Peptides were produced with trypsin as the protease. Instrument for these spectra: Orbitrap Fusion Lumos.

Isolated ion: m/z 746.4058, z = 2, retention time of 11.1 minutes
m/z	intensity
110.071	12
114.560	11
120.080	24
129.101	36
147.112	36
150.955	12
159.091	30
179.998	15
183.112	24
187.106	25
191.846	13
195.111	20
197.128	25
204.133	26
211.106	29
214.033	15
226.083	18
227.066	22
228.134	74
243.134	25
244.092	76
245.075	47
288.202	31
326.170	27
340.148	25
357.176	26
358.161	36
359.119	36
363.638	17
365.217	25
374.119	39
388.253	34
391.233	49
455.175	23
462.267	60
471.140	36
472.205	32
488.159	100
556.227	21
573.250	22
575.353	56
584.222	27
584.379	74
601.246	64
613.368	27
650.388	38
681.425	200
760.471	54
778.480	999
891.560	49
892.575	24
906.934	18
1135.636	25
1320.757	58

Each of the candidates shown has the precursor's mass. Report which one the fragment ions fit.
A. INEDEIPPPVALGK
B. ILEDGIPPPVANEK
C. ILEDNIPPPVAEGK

INEDEIPPPVALGK, listed as A. Counting the matched b and y ions gives 12 for A, 1 for B and 2 for C.

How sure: 0.99
Fragment ions: 778.480 is y8; 681.425 is y7; 488.159 is int. NEDE; 244.092 is int. NE; 228.134 is b2; 584.379 is y6; 601.246 is b5; 462.267 is int. PPPVA; 575.353 is int. PPPVAL; 891.560 is y9; 391.233 is int. PPPV; 245.075 is int. ED; 374.119 is int. EDE; 147.112 is y1; 359.119 is int. NED; 129.101 is y1-H2O; 358.161 is int. DEI; 388.253 is y4; 472.205 is b4; 211.106 is b2-NH3; 584.222 is b5-NH3; 204.133 is y2; 357.176 is b3; 243.134 is int. EI; 340.148 is b3-NH3; 1135.636 is y11; 365.217 is int. PPVA; 187.106 is y2-NH3; 197.128 is int. PV; 455.175 is b4-NH3; 573.250 is a5; 227.066 is int. ED-H2O; 195.111 is int. PP; 226.083 is int. NE-H2O